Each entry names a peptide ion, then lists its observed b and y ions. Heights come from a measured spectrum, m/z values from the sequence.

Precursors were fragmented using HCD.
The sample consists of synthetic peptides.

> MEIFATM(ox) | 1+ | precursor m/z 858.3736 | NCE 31
166.053	33 <y1>
261.090	100 <b2>
267.101	76 <y2>
338.138	18 <y3>
374.174	56 <b3>
485.206	11 <y4>
521.243	13 <b4>

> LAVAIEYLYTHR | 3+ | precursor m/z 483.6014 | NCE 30
175.119	17 <y1>
185.128	100 <b2>
207.116	2 <y3++>
284.197	24 <b3>
288.648	5 <y4++>
312.178	16 <y2>
345.190	5 <y5++>
355.234	12 <b4>
413.226	45 <y3>
426.722	15 <y6++>
468.318	4 <b5>
491.243	20 <y7++>
547.785	37 <y8++>
576.289	98 <y4>
583.304	49 <y9++>
632.838	27 <y10++>
668.356	15 <y11++>
689.373	54 <y5>
852.436	74 <y6>
981.479	76 <y7>
1094.563	20 <y8>
1165.600	14 <y9>

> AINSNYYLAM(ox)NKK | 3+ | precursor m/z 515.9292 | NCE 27
147.113	2 <y1>
185.128	14 <b2>
299.171	1 <b3>
523.771	2 <y8++>
536.286	2 <y4>
580.792	7 <y9++>
607.323	8 <y5>
624.308	17 <y10++>
663.310	2 <b6>
681.330	100 <y11++>
720.407	7 <y6>
737.872	5 <y12++>
883.471	9 <y7>
1046.534	4 <y8>
1160.577	2 <y9>

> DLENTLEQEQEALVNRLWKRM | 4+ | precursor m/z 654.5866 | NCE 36
150.058	39 <y1>
229.118	83 <b2>
306.159	3 <y2>
358.161	17 <b3>
405.910	3 <y9+++>
429.589	2 <y10+++>
434.254	3 <y3>
445.263	2 <y6++>
472.204	5 <b4>
502.285	14 <y7++>
551.819	33 <y8++>
558.303	2 <y13+++>
573.251	20 <b5>
600.989	4 <y14+++>
608.361	42 <y9++>
620.334	4 <y4>
643.879	100 <y10++>
681.698	3 <y16+++>
686.336	7 <b6>
708.401	88 <y11++>
715.381	5 <y17+++>
733.418	4 <y5>
753.395	6 <y18+++>
772.430	78 <y12++>
815.378	4 <b7>
836.951	55 <y13++>
900.981	53 <y14++>
965.502	59 <y15++>
1022.044	23 <y16++>
1072.568	7 <y17++>

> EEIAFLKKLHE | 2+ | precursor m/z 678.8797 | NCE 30
148.060	15 <y1>
259.092	100 <b2>
285.119	53 <y2>
372.177	37 <b3>
384.242	4 <y6++>
398.203	15 <y3>
443.214	21 <b4>
457.777	14 <y7++>
493.295	35 <y8++>
526.298	30 <y4>
549.837	56 <y9++>
590.282	12 <b5>
605.353	64 <b10++>
614.358	36 <y10++>
654.393	38 <y5>
703.366	3 <b6>
767.477	57 <y6>
914.546	50 <y7>
959.556	5 <b8>
985.583	52 <y8>
1072.640	12 <b9>
1098.667	13 <y9>

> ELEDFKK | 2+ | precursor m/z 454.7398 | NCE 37
147.113	85 <y1>
243.134	22 <b2>
269.155	4 <y4++>
275.208	91 <y2>
333.676	3 <y5++>
390.219	7 <y6++>
422.276	97 <y3>
537.303	80 <y4>
666.346	100 <y5>
762.367	7 <b6>
779.430	11 <y6>

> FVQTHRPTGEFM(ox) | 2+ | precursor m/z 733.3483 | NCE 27
166.053	50 <y1>
247.144	37 <b2>
313.122	66 <y2>
375.203	34 <b3>
476.250	13 <b4>
495.727	11 <y8++>
499.186	5 <y4>
512.770	8 <b9++>
546.251	18 <y9++>
577.291	63 <b10++>
610.280	95 <y10++>
613.309	16 <b5>
650.825	100 <b11++>
659.814	45 <y11++>
697.286	76 <y6>
769.410	92 <b6>
853.387	58 <y7>
967.511	11 <b8>
990.446	74 <y8>
1024.532	8 <b9>
1091.494	89 <y9>
1153.575	55 <b10>
1219.552	53 <y10>
1300.643	24 <b11>

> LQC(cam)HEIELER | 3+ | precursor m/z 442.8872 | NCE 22
175.119	5 <y1>
242.150	16 <b2>
270.123	2 <b4++>
304.162	5 <y2>
330.190	2 <y5++>
334.645	10 <b5++>
391.187	5 <b6++>
417.246	15 <y3>
455.708	5 <b7++>
463.241	8 <y7++>
539.240	3 <b4>
543.256	100 <y8++>
546.288	24 <y4>
607.285	35 <y9++>
659.372	9 <y5>
668.282	6 <b5>
781.366	1 <b6>
788.415	6 <y6>
910.409	1 <b7>
925.474	1 <y7>

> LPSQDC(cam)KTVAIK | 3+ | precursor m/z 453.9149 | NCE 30
147.113	31 <y1>
211.144	4 <b2>
260.197	11 <y2>
331.234	10 <y3>
410.241	35 <y7++>
430.302	7 <y4>
467.755	2 <y8++>
531.350	15 <y5>
531.784	8 <y9++>
541.262	7 <b5>
550.774	2 <b10++>
575.300	63 <y10++>
623.827	100 <y11++>
659.445	4 <y6>
934.503	13 <y8>
1062.561	2 <y9>
1100.541	5 <b10>
1149.593	7 <y10>

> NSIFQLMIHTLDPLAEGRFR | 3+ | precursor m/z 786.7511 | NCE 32
175.119	7 <y1>
202.082	37 <b2>
268.159	4 <y4++>
315.166	45 <b3>
322.187	2 <y2>
462.235	6 <b4>
473.267	100 <y8++>
530.780	2 <y9++>
535.310	7 <y4>
587.322	4 <y10++>
637.846	16 <y11++>
703.377	5 <b6>
706.376	41 <y12++>
707.363	7 <b12++>
735.390	4 <y6>
762.918	28 <y13++>
828.438	52 <y14++>
884.980	42 <y15++>
940.982	10 <b17++>
945.526	94 <y8>
949.009	38 <y16++>
1022.543	77 <y17++>
1060.553	2 <y9>
1079.085	12 <y18++>
1084.561	2 <b9>
1122.602	2 <y19++>
1173.637	2 <y10>
1413.719	4 <b12>